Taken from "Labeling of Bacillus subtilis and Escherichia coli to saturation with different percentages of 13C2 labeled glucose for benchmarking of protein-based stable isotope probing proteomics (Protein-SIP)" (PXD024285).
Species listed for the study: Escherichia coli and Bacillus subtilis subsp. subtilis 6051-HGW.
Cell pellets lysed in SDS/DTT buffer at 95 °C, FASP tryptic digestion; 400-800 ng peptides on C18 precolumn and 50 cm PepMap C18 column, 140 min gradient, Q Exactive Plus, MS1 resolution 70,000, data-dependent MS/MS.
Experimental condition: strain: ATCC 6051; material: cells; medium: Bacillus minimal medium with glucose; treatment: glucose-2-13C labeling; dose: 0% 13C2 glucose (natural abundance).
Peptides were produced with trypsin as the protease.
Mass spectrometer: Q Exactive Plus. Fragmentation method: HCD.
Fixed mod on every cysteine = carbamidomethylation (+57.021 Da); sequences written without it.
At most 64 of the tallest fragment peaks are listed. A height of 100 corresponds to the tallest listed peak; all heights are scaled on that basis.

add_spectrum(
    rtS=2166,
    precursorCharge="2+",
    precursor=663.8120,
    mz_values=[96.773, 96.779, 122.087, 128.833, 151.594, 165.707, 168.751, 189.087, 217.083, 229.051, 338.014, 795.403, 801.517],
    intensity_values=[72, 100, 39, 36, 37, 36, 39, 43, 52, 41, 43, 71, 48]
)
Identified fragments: y6 (795.403) | b2 (217.083) | a2 (189.087)
Peptide call: SESEVKEAYER (0.60)
Precursor neutral mass: 1325.609 Da